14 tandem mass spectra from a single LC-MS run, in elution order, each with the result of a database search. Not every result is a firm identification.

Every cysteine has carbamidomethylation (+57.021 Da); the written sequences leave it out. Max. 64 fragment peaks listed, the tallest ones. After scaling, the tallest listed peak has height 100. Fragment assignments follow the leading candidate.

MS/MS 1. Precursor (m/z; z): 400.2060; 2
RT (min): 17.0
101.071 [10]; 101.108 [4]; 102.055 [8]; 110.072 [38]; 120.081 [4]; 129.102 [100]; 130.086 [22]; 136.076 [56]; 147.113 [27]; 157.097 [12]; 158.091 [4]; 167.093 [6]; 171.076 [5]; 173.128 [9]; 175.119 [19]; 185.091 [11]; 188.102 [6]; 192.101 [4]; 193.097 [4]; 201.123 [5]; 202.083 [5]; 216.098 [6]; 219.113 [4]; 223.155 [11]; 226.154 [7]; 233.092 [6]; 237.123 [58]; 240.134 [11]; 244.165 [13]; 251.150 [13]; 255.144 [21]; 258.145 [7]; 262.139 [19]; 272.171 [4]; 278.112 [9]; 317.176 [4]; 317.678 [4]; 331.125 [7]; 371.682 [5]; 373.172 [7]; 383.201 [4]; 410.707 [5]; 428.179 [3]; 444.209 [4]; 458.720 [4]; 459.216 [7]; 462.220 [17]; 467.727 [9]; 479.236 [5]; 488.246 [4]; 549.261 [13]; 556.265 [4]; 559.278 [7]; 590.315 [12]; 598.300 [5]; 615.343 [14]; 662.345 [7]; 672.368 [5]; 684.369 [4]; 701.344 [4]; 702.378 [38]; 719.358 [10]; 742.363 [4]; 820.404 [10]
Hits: no confident match

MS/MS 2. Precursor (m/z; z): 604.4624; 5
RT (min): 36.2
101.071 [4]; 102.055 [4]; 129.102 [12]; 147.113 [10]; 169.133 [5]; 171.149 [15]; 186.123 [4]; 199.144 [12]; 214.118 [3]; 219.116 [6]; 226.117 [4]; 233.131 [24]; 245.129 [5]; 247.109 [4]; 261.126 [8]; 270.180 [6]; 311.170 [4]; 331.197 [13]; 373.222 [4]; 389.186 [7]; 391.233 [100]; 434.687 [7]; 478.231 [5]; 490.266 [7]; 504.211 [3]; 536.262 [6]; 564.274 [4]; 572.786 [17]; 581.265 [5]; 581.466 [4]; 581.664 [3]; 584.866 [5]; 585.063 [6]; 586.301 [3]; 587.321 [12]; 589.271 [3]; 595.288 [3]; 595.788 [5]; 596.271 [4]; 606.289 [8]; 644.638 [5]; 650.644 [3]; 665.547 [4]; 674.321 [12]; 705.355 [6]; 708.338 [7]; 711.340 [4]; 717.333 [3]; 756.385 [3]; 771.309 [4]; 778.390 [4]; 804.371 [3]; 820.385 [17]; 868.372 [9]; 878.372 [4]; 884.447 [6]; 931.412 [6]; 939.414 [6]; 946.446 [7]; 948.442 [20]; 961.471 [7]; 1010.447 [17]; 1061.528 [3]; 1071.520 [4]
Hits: unknown
Seems to contain ions of: M(+15.99)LQDVQM(+15.99)PSK (2+), giving y1 147.11, b2 261.13, y3 331.20, b3 389.19, y4 478.23, b4 504.21, y5 606.29, y6 705.36, y7 820.39, b7 878.37, y8 948.44, y9 1061.53

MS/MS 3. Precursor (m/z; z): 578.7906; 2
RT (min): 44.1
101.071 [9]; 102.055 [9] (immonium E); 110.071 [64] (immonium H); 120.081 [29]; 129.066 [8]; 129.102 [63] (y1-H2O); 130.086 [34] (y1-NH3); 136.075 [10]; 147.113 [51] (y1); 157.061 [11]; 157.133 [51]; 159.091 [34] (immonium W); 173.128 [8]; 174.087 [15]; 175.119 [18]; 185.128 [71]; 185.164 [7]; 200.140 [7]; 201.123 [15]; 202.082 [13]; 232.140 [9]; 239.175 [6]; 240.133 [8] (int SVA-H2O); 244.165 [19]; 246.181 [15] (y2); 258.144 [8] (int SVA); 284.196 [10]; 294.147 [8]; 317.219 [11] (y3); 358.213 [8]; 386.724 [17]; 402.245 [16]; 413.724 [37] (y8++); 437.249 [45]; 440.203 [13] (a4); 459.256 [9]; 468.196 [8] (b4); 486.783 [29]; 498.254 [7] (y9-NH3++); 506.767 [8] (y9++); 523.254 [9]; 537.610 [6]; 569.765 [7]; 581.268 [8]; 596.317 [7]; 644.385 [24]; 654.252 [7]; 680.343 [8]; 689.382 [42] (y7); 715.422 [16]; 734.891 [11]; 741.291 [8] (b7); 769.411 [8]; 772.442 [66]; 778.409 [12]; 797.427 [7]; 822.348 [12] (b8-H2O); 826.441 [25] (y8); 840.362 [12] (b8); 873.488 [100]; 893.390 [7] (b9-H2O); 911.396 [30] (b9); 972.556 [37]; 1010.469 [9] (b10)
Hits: {"GSWHGESVAVK": "99%"}

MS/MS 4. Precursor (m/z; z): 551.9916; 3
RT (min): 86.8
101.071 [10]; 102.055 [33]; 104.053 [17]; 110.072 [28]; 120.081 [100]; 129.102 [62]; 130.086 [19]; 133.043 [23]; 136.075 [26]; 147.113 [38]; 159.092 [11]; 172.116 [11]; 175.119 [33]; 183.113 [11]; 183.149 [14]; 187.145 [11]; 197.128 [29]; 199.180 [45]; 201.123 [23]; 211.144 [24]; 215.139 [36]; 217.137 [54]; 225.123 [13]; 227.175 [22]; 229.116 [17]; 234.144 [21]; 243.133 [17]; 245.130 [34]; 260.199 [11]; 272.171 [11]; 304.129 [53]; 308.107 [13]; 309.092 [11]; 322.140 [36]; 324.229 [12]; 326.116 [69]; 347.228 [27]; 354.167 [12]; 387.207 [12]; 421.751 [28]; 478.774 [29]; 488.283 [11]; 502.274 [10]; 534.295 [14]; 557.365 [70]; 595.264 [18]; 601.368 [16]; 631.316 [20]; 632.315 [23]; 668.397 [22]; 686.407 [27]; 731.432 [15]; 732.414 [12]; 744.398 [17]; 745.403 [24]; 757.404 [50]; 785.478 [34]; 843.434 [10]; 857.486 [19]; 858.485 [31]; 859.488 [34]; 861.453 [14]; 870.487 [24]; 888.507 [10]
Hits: unidentified

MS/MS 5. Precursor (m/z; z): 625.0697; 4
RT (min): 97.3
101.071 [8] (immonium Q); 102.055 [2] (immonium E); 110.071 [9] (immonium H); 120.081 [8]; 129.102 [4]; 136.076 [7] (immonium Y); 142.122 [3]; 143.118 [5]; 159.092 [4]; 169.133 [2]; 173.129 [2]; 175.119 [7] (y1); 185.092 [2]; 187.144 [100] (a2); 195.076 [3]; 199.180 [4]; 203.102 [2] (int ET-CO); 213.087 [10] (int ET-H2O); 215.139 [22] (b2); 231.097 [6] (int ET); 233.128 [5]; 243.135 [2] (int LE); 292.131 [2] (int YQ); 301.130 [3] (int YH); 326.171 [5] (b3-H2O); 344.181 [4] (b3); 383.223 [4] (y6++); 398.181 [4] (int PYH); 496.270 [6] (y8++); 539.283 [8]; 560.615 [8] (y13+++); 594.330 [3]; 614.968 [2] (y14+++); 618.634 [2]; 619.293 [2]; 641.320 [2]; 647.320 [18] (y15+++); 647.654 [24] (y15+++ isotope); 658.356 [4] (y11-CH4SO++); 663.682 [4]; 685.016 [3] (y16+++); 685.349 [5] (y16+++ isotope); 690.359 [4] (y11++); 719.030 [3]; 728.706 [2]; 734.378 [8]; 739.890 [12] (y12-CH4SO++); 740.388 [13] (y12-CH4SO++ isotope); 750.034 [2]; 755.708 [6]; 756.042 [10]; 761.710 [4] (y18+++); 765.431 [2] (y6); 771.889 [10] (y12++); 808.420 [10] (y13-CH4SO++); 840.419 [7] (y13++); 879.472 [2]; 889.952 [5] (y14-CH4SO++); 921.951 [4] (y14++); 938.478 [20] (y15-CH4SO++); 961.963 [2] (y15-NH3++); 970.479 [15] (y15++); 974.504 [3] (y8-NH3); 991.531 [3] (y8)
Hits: {"TLETLPYHYQLM(+15.99)PEYASLRR": "99%"}

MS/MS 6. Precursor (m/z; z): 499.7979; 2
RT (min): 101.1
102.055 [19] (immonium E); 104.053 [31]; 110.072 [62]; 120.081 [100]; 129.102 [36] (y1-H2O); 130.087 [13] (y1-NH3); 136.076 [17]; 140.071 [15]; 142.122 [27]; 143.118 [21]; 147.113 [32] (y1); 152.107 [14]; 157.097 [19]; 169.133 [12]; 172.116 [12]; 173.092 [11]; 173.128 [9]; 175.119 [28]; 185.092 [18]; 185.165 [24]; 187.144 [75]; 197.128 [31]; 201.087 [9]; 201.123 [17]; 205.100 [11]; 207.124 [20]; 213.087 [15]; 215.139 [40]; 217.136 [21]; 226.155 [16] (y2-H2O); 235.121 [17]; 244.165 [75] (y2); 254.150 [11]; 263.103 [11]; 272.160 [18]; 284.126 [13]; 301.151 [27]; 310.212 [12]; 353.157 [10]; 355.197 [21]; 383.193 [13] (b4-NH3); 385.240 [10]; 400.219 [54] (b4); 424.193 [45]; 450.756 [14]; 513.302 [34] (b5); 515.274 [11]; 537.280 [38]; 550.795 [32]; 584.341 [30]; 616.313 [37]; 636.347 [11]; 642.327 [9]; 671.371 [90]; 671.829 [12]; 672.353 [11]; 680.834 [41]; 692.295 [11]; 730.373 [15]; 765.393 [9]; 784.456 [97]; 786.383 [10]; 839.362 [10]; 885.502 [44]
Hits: {"SQAILEIPK": "45%", "LTGPAAVELK": "20%"}

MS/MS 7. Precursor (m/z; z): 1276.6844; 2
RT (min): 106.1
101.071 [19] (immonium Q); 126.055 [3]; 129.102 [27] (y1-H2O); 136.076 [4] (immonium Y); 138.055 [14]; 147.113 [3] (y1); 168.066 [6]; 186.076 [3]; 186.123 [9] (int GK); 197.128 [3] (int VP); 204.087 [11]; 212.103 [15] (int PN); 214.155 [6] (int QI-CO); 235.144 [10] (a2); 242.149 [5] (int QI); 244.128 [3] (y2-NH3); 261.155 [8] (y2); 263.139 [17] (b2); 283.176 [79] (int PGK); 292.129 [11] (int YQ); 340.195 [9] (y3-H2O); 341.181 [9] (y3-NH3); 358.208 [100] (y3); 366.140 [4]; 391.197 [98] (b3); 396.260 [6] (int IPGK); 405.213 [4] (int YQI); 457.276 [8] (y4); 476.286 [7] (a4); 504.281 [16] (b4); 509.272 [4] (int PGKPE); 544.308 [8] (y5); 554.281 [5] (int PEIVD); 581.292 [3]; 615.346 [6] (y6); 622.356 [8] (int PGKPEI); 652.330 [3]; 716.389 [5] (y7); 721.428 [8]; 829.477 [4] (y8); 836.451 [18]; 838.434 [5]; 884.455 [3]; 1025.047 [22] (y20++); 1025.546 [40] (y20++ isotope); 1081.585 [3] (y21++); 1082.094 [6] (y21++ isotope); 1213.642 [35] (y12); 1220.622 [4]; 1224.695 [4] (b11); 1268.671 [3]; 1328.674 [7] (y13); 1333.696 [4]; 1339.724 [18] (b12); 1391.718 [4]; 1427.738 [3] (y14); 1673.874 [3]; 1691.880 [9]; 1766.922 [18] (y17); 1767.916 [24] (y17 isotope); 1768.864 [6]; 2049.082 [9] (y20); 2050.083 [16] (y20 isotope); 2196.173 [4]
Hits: {"VYQIPGKPEIVDPASELTASVPNK": "99%"}

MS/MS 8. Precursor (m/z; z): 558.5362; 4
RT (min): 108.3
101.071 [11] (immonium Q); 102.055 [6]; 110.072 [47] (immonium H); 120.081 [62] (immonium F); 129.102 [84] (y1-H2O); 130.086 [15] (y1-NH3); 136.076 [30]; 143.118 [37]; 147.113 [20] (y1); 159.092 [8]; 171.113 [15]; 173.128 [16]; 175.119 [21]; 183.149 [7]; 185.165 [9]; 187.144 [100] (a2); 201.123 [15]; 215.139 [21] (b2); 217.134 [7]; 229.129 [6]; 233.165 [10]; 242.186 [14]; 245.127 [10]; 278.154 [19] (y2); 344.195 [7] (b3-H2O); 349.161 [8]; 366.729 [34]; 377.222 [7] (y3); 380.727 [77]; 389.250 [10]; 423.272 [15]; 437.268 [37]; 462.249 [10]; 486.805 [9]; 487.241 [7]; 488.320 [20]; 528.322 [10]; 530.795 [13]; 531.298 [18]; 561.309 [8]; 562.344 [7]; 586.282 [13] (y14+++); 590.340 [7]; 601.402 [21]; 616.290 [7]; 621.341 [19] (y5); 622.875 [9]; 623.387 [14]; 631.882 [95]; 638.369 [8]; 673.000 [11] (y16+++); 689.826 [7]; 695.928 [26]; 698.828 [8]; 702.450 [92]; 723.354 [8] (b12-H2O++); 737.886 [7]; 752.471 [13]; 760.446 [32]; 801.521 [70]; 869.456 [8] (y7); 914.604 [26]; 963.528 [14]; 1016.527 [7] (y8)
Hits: {"TLFLHNHQSHFTFPFVMK": "90%"}

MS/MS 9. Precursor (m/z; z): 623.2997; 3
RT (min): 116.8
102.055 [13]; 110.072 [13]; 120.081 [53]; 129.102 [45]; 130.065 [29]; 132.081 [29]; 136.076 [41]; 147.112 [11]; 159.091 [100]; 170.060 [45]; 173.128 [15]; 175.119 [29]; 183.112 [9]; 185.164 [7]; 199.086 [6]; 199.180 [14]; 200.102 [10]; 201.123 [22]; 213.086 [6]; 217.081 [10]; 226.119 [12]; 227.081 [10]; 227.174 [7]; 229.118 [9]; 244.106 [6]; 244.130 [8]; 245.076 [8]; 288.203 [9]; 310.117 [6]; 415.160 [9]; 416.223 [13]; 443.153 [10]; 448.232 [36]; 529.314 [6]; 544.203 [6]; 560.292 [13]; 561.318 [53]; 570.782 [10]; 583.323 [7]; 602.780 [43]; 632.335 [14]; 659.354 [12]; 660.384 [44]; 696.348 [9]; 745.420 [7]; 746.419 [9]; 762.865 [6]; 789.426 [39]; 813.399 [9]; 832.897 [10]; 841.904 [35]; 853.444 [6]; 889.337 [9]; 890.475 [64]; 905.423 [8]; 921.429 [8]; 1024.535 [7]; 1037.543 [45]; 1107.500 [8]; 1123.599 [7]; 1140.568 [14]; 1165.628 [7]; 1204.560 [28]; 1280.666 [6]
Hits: no peptide assigned

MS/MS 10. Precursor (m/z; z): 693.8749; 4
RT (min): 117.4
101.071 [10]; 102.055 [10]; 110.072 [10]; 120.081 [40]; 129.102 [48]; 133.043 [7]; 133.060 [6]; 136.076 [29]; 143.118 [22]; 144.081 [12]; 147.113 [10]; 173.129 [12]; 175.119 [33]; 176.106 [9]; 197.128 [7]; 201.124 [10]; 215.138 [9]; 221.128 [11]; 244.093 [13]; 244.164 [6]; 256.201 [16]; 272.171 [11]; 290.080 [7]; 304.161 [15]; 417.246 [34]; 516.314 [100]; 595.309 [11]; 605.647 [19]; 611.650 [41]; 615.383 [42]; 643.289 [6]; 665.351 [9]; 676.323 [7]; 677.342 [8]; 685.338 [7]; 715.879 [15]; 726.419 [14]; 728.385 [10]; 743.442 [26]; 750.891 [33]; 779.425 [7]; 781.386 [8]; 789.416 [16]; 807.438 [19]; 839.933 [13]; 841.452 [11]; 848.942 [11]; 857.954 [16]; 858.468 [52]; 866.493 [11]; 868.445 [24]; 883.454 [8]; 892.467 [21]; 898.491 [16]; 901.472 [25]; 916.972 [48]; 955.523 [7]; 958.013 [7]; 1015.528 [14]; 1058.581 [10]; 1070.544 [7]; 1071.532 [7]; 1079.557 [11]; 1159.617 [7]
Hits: not identified

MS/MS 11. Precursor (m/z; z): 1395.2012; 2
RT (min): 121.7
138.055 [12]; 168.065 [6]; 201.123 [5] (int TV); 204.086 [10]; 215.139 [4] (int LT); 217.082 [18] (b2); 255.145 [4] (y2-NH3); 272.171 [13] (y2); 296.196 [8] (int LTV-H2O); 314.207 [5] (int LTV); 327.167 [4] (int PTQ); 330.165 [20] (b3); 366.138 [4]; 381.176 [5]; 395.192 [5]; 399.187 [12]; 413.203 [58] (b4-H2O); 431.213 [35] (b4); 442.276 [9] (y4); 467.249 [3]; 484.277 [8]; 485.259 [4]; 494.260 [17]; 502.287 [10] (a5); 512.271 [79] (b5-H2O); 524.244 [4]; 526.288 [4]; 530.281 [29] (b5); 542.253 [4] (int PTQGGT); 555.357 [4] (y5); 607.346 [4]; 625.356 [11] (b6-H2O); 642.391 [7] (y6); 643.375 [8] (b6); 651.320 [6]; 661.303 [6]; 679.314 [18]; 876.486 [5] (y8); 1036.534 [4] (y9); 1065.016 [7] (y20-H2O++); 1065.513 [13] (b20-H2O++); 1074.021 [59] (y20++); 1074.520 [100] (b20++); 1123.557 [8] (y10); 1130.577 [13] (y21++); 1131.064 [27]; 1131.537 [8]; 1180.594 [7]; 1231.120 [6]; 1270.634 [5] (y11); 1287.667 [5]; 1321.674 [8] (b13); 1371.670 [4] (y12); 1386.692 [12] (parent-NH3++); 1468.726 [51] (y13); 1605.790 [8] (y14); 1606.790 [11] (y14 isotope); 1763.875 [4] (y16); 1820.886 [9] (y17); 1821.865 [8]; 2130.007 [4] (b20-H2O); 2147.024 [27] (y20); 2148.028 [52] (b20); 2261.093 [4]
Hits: {"SELTVIPTQGGTHPTFSCSFSLGLPR": "99%"}

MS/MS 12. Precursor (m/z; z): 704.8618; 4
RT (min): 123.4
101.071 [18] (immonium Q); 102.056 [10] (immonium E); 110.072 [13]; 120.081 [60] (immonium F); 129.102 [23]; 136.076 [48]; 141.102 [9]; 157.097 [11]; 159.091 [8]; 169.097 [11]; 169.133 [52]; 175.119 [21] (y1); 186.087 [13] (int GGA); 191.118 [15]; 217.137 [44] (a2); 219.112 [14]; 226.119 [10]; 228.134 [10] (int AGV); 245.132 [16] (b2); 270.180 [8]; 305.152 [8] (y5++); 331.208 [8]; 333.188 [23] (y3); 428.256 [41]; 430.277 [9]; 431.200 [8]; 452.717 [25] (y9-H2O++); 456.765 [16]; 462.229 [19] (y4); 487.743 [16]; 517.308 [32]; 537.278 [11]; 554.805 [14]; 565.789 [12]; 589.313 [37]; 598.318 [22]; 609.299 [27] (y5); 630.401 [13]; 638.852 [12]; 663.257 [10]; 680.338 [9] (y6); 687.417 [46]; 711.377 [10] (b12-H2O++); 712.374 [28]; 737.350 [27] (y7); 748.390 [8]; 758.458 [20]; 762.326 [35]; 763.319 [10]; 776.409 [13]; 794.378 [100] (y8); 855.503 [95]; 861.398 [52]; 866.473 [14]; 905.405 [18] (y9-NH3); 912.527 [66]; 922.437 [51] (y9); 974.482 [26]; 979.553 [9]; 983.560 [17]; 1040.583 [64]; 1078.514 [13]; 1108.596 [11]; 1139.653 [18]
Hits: {"LMPLLRQEELESVEAGVQGGAFEGTR": "90%"}

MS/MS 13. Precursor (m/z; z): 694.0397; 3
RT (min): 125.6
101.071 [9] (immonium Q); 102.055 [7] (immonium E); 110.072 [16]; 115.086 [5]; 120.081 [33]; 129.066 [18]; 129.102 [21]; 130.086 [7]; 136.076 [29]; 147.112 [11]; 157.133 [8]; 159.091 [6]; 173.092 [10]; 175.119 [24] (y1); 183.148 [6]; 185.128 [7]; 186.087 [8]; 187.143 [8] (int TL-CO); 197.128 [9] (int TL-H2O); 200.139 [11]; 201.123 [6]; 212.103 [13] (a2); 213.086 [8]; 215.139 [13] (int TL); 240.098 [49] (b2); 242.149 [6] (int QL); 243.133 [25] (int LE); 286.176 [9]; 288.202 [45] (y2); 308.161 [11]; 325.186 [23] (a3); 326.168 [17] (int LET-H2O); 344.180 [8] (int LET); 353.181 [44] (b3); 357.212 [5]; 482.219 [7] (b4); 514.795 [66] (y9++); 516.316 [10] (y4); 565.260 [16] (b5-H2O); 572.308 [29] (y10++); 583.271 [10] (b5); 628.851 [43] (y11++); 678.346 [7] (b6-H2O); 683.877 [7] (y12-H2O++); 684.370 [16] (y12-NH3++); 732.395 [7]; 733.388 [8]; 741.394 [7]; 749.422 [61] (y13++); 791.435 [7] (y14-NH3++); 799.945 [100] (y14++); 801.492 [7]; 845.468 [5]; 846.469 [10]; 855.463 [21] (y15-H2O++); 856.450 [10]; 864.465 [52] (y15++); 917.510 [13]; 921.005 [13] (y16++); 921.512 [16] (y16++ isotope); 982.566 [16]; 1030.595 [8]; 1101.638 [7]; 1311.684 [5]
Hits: {"(-17.03)-QQLETLQLDGGRLEVELR": "99%"}

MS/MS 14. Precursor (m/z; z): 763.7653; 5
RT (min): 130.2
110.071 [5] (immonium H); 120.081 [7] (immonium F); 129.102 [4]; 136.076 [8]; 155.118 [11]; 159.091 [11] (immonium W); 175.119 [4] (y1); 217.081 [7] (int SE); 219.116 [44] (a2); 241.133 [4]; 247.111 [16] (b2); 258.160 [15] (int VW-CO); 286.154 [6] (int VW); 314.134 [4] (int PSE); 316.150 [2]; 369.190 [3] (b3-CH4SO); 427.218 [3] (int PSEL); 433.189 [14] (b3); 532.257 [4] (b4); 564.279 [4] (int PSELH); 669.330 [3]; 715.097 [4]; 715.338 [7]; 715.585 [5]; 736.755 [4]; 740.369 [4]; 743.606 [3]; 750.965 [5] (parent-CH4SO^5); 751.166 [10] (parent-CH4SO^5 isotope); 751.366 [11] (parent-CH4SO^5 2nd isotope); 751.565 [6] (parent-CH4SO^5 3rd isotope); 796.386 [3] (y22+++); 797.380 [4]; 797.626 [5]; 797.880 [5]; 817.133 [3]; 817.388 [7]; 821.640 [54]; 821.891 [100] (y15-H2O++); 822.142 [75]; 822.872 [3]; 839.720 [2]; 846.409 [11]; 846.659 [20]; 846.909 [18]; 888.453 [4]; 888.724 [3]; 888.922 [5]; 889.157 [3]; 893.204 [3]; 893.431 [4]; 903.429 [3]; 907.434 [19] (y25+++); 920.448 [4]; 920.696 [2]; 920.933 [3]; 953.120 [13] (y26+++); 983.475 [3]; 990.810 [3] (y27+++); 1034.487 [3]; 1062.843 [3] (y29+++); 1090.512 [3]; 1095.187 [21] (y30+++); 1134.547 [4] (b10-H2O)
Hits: {"M(+15.99)VWVPSELHGFEAAALRDEGEEEAEVELAESGRR": "90%"}

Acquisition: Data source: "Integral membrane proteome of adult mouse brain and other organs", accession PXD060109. Source species: Mus musculus. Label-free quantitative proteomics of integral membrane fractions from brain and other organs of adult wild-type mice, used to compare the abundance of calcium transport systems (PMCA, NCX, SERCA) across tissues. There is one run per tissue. Conditions of this sample: genotype: wild type; material: lung; extract: integral membrane fraction (carbonate-extracted); time: adult. The protease here was trypsin.